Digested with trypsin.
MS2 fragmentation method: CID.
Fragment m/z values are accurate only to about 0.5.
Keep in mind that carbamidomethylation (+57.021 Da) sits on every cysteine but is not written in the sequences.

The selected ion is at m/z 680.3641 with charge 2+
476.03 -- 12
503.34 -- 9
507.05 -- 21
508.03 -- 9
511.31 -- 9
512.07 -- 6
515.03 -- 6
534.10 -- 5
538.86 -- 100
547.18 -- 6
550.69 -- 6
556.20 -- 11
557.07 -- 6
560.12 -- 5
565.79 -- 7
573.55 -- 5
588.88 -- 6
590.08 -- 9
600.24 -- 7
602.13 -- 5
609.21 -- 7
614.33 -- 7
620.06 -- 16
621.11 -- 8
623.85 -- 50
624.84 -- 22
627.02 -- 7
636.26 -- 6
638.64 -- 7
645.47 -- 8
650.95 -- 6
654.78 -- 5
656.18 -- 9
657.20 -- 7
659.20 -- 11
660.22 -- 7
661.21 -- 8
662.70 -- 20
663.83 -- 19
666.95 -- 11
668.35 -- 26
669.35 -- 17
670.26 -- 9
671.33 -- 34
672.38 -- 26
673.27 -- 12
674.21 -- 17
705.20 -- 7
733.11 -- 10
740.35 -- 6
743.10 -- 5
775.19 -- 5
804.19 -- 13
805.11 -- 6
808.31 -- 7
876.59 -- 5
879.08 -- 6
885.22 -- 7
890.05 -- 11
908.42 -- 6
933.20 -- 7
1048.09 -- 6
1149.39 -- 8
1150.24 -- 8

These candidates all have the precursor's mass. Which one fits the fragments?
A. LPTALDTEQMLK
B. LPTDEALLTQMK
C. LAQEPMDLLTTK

(B)
The counts of b and y ions that match are 3 for A, 11 for B and 3 for C.

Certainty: 0.99
Identified fragments: {"y4": 507.05, "y4 13C": 508.03, "b5": 556.20, "y5-H2O": 602.13, "b6-H2O": 609.21, "y5": 620.06, "y5 13C": 621.11, "y11++": 623.85, "b6": 627.02, "p-H2O++": 671.33, "y6": 733.11, "b7": 740.35, "y7": 804.19, "y7 13C": 805.11, "y8": 933.20, "y10": 1149.39}